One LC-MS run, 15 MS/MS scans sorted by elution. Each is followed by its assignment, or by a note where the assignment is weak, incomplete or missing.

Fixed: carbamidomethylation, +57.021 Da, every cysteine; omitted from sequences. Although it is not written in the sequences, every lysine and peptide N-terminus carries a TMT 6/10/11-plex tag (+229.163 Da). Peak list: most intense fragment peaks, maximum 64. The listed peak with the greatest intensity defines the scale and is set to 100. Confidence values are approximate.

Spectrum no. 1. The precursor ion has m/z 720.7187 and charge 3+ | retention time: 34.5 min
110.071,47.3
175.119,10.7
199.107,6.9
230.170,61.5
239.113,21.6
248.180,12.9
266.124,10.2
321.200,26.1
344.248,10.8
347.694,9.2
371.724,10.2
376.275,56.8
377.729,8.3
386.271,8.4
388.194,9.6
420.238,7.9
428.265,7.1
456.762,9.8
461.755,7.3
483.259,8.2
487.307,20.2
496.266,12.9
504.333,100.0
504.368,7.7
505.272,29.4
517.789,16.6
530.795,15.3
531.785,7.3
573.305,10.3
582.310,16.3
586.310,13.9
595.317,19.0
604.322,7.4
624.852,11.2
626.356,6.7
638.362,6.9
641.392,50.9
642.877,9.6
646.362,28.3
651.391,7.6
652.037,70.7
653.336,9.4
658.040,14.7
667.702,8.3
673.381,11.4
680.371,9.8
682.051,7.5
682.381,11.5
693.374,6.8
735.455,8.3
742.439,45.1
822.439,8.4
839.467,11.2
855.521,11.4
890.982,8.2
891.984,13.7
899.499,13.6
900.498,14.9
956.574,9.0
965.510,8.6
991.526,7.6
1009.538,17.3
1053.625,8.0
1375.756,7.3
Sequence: RTHSAGT[Phospho]SPTITHQK 60%; or RTHSAGTS[Phospho]PTITHQK 40%
Localization is not certain.
Peak assignments under the best match: {"110.07": "imm H", "199.11": "int PT", "230.17": "cleaved tag", "239.11": "int TH", "266.12": "int HQ", "321.20": "y3++", "347.69": "b4-NH3++", "371.72": "y4++", "376.28": "y1", "386.27": "b1", "420.24": "b6++", "428.27": "y5++", "461.76": "b7-H3PO4++", "487.31": "y2-NH3", "504.33": "y2", "505.27": "b8-H3PO4++", "604.32": "b10-H3PO4++", "641.39": "y3", "742.44": "y4", "822.44": "b6-NH3", "839.47": "b6", "855.52": "y5", "956.57": "y6", "1009.54": "b8-H3PO4", "1053.63": "y7"}

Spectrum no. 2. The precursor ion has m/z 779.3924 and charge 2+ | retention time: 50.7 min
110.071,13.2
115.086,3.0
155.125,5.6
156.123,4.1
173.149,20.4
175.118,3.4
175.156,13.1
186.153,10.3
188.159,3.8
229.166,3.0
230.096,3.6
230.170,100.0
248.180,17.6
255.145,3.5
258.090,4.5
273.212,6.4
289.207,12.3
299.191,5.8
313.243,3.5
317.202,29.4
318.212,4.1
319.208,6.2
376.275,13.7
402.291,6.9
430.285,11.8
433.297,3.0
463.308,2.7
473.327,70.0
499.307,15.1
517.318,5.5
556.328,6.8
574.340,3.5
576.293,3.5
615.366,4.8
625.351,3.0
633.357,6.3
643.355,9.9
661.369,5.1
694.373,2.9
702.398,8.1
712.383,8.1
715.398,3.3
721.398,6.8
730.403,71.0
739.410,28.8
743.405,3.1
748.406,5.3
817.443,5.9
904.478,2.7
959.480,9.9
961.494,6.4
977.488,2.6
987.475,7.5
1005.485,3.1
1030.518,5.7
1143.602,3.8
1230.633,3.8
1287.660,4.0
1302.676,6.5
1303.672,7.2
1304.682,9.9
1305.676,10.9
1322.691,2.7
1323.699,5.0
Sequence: SLS[Phospho]GSSPCPK 50%; or SLSGSS[Phospho]PCPK 30%; or SLSGS[Phospho]SPCPK 15%
Localization is not certain.
Peak assignments under the best match: {"230.10": "int PC-CO", "230.17": "cleaved tag", "258.09": "int PC", "289.21": "a1", "317.20": "b1", "376.28": "y1", "402.29": "a2", "430.29": "b2", "473.33": "y2", "499.31": "b3-H3PO4", "556.33": "b4-H3PO4", "633.36": "y3", "643.36": "b5-H3PO4", "730.40": "y4", "817.44": "y5", "904.48": "y6", "961.49": "y7", "987.48": "b8-H3PO4", "1030.52": "y8-H3PO4", "1143.60": "y9-H3PO4"}

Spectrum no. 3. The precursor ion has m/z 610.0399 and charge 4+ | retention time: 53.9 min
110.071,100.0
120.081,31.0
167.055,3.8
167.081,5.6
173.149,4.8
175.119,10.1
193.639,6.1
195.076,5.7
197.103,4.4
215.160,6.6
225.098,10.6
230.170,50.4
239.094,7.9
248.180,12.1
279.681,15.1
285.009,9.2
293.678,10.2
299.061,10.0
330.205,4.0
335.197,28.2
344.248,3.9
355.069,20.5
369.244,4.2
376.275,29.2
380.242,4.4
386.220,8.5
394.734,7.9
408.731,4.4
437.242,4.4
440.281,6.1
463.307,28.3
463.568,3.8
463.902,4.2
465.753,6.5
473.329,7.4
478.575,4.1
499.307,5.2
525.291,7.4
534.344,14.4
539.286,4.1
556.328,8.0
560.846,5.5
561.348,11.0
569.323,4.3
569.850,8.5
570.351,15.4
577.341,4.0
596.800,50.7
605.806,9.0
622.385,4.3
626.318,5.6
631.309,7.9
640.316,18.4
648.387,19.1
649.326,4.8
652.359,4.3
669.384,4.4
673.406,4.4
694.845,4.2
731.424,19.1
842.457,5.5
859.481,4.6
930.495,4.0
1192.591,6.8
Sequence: RAET[Phospho]FGGFDSHQM[Oxidation]NASK 99%
Peak assignments: {"110.07": "imm H", "120.08": "imm F", "193.64": "b1++", "197.10": "int SH-CO", "225.10": "int SH", "230.17": "cleaved tag", "293.68": "b3++", "335.20": "b4-H3PO4++", "376.28": "y1", "408.73": "b5-H3PO4++", "437.24": "b6-H3PO4++", "440.28": "b2-NH3", "463.31": "y2", "465.75": "b7-H3PO4++", "534.34": "y3", "539.29": "b8-H3PO4++", "569.32": "b3-NH3", "596.80": "b9-H3PO4++", "640.32": "b10-H3PO4++", "648.39": "y4", "669.38": "b4-H3PO4", "731.42": "y5-CH4SO", "859.48": "y6-CH4SO", "930.50": "b7-H3PO4", "1192.59": "b9-H3PO4"}

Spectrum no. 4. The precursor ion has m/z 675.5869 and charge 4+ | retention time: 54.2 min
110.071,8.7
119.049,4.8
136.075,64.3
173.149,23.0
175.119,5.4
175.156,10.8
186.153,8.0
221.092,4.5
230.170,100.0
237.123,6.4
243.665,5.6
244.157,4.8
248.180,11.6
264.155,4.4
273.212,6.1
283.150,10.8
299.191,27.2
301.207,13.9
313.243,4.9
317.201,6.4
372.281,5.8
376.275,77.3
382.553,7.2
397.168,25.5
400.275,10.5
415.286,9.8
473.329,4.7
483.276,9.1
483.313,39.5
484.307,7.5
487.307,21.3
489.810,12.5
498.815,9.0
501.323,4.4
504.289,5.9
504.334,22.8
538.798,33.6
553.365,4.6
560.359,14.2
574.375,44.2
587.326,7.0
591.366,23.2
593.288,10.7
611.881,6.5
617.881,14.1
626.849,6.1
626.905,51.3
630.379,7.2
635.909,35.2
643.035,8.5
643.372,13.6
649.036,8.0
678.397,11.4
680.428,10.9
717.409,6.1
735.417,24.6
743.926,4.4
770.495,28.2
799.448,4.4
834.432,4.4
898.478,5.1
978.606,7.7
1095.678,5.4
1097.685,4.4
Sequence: S[Phospho]PVGKS[Phospho]PPSTGSTYGSSQK 95%
Peak assignments: {"136.08": "imm Y", "230.17": "cleaved tag", "244.16": "y2-NH3++", "376.28": "y1", "397.17": "b1", "487.31": "y2-NH3", "504.29": "b5++", "504.33": "y2", "538.80": "b6-H3PO4++", "587.33": "b7-H3PO4++", "591.37": "y3", "593.29": "b3", "678.40": "y4", "717.41": "y5-H2O", "735.42": "y5", "898.48": "y6"}

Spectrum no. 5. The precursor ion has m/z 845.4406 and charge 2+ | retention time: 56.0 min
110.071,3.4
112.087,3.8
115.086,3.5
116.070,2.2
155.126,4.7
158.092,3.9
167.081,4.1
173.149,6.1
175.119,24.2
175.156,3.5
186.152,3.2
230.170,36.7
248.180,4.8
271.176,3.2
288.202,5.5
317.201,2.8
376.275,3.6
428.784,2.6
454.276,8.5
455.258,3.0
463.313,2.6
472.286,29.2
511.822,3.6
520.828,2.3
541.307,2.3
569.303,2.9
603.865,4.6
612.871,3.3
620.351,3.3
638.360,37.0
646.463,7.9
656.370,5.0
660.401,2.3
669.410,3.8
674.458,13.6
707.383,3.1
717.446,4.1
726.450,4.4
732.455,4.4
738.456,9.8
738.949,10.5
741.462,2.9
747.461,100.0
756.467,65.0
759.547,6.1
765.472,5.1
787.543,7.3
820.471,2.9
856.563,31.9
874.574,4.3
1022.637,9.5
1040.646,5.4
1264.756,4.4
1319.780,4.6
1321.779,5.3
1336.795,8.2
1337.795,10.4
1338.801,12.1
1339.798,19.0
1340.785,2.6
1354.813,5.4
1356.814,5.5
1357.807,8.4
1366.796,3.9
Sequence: SKLS[Phospho]PS[Phospho]PSLR 90%; or SKLS[Phospho]PSPS[Phospho]LR 5%
Localization is not certain.
Peak assignments under the best match: {"112.09": "imm R-NH3", "158.09": "y1-NH3", "175.12": "y1", "230.17": "cleaved tag", "271.18": "y2-NH3", "288.20": "y2", "317.20": "b1", "454.28": "y4-H2O", "455.26": "y4-NH3", "472.29": "y4", "541.31": "y5-H3PO4", "638.36": "y6-H3PO4", "646.46": "a2", "674.46": "b2", "759.55": "a3", "787.54": "b3", "856.56": "b4-H3PO4"}

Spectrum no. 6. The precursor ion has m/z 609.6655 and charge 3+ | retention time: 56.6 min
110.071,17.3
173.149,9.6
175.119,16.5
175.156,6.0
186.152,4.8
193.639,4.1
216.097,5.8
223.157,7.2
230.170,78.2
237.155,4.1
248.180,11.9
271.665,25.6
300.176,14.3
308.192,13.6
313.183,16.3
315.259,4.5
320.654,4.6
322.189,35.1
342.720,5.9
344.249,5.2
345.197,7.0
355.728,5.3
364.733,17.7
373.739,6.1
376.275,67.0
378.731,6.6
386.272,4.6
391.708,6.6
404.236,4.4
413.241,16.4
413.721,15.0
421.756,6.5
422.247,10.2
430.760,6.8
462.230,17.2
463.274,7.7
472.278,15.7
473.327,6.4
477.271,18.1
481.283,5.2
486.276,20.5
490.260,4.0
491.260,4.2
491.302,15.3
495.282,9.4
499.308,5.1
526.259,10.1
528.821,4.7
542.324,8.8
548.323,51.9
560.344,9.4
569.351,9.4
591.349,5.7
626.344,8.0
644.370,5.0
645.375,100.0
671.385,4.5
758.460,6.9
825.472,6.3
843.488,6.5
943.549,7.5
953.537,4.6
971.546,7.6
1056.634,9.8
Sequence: RSS[Phospho]TLSQLPGDK 90%; or RS[Phospho]STLSQLPGDK 5%
Localization is not certain.
Peak assignments under the best match: {"193.64": "b1++", "216.10": "int SQ", "230.17": "cleaved tag", "237.16": "b2++", "271.67": "b3-H3PO4++", "320.65": "b3++", "322.19": "b4-H3PO4++", "376.28": "y1", "378.73": "b5-H3PO4++", "386.27": "b1", "422.25": "b6-H3PO4++", "462.23": "b6-H2O++", "486.28": "b7-H3PO4++", "491.30": "y2", "526.26": "b7-H2O++", "542.32": "b3-H3PO4", "548.32": "y3", "591.35": "b9-H3PO4++", "645.38": "y4", "758.46": "y5", "843.49": "b6-H3PO4", "971.55": "b7-H3PO4"}

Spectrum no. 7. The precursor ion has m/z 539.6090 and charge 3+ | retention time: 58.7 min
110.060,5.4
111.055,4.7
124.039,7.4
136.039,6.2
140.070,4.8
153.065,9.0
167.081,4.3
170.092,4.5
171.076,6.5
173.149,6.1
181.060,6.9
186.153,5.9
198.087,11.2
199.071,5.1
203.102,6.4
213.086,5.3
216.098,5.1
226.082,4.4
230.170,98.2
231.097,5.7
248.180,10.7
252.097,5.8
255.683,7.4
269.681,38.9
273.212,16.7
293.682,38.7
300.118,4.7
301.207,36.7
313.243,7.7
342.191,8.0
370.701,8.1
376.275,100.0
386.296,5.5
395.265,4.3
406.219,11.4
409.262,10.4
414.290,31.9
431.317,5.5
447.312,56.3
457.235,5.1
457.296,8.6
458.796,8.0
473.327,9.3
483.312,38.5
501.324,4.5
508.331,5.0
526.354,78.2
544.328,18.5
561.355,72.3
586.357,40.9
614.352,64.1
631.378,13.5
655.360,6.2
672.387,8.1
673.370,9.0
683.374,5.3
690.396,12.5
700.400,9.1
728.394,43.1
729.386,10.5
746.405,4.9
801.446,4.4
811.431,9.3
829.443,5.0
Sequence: ALS[Phospho]MNTENAK 95%
Peak assignments: {"198.09": "int NT-H2O", "203.10": "int TE-CO", "213.09": "int TE-H2O", "216.10": "int NT", "230.17": "cleaved tag", "231.10": "int TE", "273.21": "a1", "301.21": "b1", "376.28": "y1", "386.30": "a2", "414.29": "b2", "447.31": "y2", "483.31": "b3-H3PO4", "544.33": "y3-NH3", "561.36": "y3", "614.35": "b4-H3PO4", "672.39": "y4-H2O", "673.37": "y4-NH3", "690.40": "y4", "728.39": "b5-H3PO4", "829.44": "b6-H3PO4"}

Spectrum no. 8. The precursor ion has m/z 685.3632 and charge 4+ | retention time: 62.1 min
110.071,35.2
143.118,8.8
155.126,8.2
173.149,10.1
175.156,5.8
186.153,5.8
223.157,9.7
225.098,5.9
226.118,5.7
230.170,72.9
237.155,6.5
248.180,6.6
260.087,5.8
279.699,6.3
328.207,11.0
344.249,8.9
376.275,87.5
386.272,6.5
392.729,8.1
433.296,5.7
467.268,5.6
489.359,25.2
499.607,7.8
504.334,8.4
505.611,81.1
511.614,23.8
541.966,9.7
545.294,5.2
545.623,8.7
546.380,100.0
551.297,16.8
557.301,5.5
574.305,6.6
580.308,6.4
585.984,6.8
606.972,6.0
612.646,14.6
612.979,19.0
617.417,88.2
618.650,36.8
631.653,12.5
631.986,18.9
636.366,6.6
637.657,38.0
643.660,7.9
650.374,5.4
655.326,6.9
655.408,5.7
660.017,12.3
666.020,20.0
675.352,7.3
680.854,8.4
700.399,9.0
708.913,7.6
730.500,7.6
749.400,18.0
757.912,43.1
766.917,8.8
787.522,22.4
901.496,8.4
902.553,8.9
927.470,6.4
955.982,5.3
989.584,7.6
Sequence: RSLS[Phospho]EEKEDHSDGLAGLK 80%; or RS[Phospho]LSEEKEDHSDGLAGLK 15%
Localization is not certain.
Peak assignments under the best match: {"110.07": "imm H", "225.10": "int HS", "230.17": "cleaved tag", "237.16": "b2++", "260.09": "int SDG", "328.21": "b4-H3PO4++", "376.28": "y1", "386.27": "b1", "392.73": "b5-H3PO4++", "489.36": "y2", "546.38": "y3", "617.42": "y4", "655.41": "b4-H3PO4", "680.85": "p-H2O++++", "700.40": "b8-H3PO4++", "730.50": "y5", "757.91": "b9-H3PO4++", "787.52": "y6", "902.55": "y7", "927.47": "b12-H3PO4++", "955.98": "b13-H3PO4++", "989.58": "y8"}

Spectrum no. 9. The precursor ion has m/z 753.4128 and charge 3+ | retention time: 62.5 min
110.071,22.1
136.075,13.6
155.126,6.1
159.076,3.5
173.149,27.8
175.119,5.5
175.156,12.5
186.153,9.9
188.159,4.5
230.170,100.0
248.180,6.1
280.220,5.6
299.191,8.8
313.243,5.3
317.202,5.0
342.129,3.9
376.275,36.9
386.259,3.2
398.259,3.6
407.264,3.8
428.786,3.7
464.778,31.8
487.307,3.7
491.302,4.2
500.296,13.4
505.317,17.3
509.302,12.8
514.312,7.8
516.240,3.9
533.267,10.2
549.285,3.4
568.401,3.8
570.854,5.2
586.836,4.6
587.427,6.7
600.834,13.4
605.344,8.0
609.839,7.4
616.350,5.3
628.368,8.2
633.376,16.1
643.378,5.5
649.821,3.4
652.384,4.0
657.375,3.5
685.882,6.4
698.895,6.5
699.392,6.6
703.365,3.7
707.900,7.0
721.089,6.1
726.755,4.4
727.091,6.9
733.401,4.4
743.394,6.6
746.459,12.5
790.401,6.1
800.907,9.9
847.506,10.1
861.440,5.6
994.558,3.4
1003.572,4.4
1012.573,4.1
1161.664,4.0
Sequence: S[Phospho]VKEDSNLTLQEK 95%; or SVKEDS[Phospho]NLTLQEK 5%
Localization is not certain.
Peak assignments under the best match: {"230.17": "cleaved tag", "376.28": "y1", "398.26": "b2-H3PO4", "487.31": "y2-H2O", "500.30": "b5-H3PO4++", "505.32": "y2", "549.29": "b5++", "600.83": "b7-H3PO4++", "616.35": "y3-NH3", "633.38": "y3", "649.82": "b7++", "657.38": "b8-H3PO4++", "703.37": "y10++", "707.90": "b9-H3PO4++", "746.46": "y4", "847.51": "y5", "1161.66": "y8"}

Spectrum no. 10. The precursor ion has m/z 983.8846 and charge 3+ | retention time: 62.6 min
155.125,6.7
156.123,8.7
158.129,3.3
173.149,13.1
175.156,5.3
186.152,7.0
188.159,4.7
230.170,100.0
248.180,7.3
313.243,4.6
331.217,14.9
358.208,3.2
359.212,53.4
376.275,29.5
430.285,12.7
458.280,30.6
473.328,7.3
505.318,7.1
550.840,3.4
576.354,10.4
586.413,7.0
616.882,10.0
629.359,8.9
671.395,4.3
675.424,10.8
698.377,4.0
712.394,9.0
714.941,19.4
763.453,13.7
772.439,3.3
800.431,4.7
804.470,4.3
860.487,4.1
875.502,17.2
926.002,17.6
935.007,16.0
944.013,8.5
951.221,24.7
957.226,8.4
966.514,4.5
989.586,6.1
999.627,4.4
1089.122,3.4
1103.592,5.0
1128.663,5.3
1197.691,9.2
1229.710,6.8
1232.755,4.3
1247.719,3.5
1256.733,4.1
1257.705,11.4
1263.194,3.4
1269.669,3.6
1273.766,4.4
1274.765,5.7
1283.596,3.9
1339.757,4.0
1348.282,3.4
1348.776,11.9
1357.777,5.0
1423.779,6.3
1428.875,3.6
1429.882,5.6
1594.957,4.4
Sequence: EVPSKEEPS[Phospho]PVKAEVAEK 99%
Peak assignments: {"230.17": "cleaved tag", "331.22": "a1", "359.21": "b1", "376.28": "y1", "430.29": "a2", "458.28": "b2", "505.32": "y2", "576.35": "y3", "616.88": "y7++", "629.36": "b7++", "671.40": "int PSKE", "675.42": "y4", "712.39": "b9-H3PO4++", "714.94": "y9++", "800.43": "int PSKEE", "804.47": "y5", "875.50": "y6", "951.22": "p-H3PO4+++", "999.63": "b5", "1089.12": "b14-H3PO4++", "1128.66": "b6", "1197.69": "y16-H3PO4++", "1229.71": "a7", "1232.76": "y7", "1257.71": "b7", "1423.78": "b9-H3PO4", "1428.88": "y9", "1429.88": "y9 isotope", "1594.96": "y11-H3PO4"}

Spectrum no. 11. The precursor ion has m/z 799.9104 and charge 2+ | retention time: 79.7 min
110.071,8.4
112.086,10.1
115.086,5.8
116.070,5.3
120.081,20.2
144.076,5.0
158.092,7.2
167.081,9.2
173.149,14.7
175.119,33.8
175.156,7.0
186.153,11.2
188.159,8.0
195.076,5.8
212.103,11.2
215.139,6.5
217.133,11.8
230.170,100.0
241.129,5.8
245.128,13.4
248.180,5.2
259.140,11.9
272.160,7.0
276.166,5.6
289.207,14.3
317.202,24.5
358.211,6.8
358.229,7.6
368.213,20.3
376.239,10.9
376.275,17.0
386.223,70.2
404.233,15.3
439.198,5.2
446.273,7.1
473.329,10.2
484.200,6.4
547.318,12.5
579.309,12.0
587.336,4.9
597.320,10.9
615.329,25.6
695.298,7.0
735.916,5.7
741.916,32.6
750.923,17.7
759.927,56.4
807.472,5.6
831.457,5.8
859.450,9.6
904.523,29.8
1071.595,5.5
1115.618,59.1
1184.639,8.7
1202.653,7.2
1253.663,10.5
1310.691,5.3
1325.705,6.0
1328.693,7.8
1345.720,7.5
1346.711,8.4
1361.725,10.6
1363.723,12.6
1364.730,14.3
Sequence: SS[Phospho]PNPFITGLTR 99%
Peak assignments: {"112.09": "imm R-NH3", "120.08": "imm F", "158.09": "y1-NH3", "175.12": "y1", "230.17": "cleaved tag", "259.14": "y2-NH3", "272.16": "int ITG", "276.17": "y2", "289.21": "a1", "317.20": "b1", "358.21": "int PFI", "386.22": "b2-H3PO4", "446.27": "y4", "484.20": "b2", "547.32": "y5", "597.32": "b4-H3PO4", "695.30": "b4", "750.92": "p-H3PO4++", "807.47": "y7", "904.52": "y8", "1115.62": "y10", "1184.64": "y11-H3PO4"}

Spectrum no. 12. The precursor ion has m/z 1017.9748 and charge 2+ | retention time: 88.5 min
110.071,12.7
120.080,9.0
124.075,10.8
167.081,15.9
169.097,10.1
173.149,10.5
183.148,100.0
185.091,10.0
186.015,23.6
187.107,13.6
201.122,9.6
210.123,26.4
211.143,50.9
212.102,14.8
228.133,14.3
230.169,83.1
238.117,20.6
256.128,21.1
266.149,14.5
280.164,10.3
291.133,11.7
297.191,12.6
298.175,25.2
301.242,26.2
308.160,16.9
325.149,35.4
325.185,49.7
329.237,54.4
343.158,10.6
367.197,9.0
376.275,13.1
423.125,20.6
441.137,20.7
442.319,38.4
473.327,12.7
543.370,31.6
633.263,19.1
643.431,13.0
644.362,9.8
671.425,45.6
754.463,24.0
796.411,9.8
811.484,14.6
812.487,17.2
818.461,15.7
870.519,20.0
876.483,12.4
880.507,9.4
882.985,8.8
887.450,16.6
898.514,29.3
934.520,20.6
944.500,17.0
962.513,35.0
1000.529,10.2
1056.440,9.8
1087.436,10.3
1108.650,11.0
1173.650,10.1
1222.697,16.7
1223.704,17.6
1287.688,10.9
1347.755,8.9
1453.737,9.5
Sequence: VLTQM[Oxidation]GSPLNPIS[Phospho]SVS[Phospho] 55%; or VLTQM[Oxidation]GSPLNPISS[Phospho]VS[Phospho] 35%
Localization is not certain.
Peak assignments under the best match: {"186.02": "y1", "187.11": "y2-H3PO4", "230.17": "cleaved tag", "280.16": "int SPL-H2O", "298.18": "int SPL", "301.24": "a1", "325.19": "int PLN", "329.24": "b1", "441.14": "y4-H3PO4", "442.32": "b2", "543.37": "b3", "643.43": "a4", "671.43": "b4", "754.46": "b5-CH4SO", "811.48": "b6-CH4SO", "818.46": "b5", "898.51": "b7-CH4SO", "934.52": "a7", "944.50": "b7-H2O", "962.51": "b7", "1108.65": "b9-CH4SO", "1222.70": "b10-CH4SO", "1223.70": "b10-CH4SO isotope"}

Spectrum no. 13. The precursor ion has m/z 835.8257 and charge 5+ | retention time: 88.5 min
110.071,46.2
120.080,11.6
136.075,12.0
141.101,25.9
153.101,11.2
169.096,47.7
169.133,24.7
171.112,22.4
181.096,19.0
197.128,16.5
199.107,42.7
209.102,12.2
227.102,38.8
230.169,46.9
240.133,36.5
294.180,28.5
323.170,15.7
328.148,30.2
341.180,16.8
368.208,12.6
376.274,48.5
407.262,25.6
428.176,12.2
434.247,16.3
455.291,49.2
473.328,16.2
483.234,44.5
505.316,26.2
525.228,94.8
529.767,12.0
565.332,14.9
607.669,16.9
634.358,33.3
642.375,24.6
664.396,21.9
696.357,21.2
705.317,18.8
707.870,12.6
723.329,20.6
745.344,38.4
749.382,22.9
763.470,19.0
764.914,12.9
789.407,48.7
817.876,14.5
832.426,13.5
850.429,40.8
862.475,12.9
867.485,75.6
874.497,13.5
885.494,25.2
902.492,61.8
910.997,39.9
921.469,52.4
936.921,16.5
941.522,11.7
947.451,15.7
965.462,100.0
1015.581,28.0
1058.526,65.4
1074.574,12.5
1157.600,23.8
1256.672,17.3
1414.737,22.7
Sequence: RS[Phospho]PLSDPPSQDPTPAATPETPPVISAVVHATDEEK 85%; or anything else 15%
Peak assignments: {"110.07": "imm H", "141.10": "int PA-CO", "169.10": "int PA", "169.13": "int PV-CO", "171.11": "int AV", "181.10": "int PT-H2O", "197.13": "int PV", "199.11": "int PT", "209.10": "int HA", "227.10": "int PE", "230.17": "cleaved tag", "240.13": "int PAA", "294.18": "int PPV", "328.15": "int TPE", "341.18": "int TPAA", "376.27": "y1", "407.26": "int PPVI", "428.18": "int PSQD", "434.25": "b6-H3PO4++", "455.29": "b2-H3PO4", "483.23": "b6++", "505.32": "y2", "525.23": "int PPSQD", "529.77": "y7++", "565.33": "int PPVISA", "607.67": "y15+++", "634.36": "y3", "696.36": "b11-H3PO4++", "707.87": "y11++", "745.34": "b11++", "749.38": "y4", "850.43": "b5", "862.48": "y14++", "867.49": "b6-H3PO4", "902.49": "y15-NH3++", "911.00": "y15++", "921.47": "y6", "947.45": "b6-H2O", "965.46": "b6", "1058.53": "y7", "1074.57": "y18++", "1157.60": "y8", "1256.67": "y9", "1414.74": "y11"}

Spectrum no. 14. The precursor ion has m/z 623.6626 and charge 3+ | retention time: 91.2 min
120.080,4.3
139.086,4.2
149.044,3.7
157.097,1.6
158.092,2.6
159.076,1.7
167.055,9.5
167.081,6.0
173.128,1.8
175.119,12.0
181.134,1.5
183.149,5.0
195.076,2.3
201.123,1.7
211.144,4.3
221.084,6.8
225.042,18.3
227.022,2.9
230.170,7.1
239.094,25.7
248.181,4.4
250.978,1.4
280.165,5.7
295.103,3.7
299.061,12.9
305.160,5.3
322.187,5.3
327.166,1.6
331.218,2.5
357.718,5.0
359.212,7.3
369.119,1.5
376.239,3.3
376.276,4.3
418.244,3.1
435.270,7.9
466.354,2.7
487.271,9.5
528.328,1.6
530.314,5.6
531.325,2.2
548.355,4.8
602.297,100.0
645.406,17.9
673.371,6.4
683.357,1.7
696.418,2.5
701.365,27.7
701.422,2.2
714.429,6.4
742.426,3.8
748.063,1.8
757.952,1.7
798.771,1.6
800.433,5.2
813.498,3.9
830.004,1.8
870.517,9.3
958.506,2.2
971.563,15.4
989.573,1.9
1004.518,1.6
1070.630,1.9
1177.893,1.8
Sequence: EQDVVTGVS[Phospho]PLLFR 99%
Peak assignments: {"120.08": "imm F", "157.10": "int GV", "158.09": "y1-NH3", "159.08": "int TG", "173.13": "int VT-CO", "175.12": "y1", "183.15": "int PL-CO", "201.12": "int VT", "211.14": "int PL", "230.17": "cleaved tag", "305.16": "y2-NH3", "322.19": "y2", "331.22": "a1", "357.72": "y6-H3PO4++", "359.21": "b1", "418.24": "y3-NH3", "435.27": "y3", "487.27": "b2", "531.33": "y4-NH3", "548.36": "y4", "602.30": "b3", "645.41": "y5", "673.37": "a4", "683.36": "b4-H2O", "701.37": "b4", "714.43": "y6-H3PO4", "800.43": "b5", "813.50": "y7-H3PO4", "870.52": "y8-H3PO4", "958.51": "b7", "971.56": "y9-H3PO4", "1070.63": "y10-H3PO4"}

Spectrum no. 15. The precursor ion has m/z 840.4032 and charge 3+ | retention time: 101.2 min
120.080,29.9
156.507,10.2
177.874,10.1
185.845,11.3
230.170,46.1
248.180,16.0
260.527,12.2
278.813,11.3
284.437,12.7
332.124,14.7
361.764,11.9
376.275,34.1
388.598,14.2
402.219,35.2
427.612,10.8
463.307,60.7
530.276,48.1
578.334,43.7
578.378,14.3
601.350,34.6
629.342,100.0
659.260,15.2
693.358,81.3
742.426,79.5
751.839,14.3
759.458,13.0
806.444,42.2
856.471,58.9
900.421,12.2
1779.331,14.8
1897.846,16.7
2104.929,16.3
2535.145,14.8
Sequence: GDQVLNFS[Phospho]DAEDLIDDSK 99%
Peak assignments: {"120.08": "imm F", "230.17": "cleaved tag", "376.28": "y1", "402.22": "b2", "463.31": "y2", "530.28": "b3", "578.33": "y3", "601.35": "a4", "629.34": "b4", "693.36": "y4", "742.43": "b5", "806.44": "y5", "856.47": "b6"}

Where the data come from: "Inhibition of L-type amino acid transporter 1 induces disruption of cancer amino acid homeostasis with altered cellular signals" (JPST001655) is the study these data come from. Sampled organism(s): Homo sapiens. Sample conditions: material: biliary tract cancer cells; strain: KKU-100; time: 15 min; extract: Fe(III)-IMAC phosphopeptide enrichment. Proteolytic enzyme: trypsin. Tandem mass spectra were obtained on Q Exactive.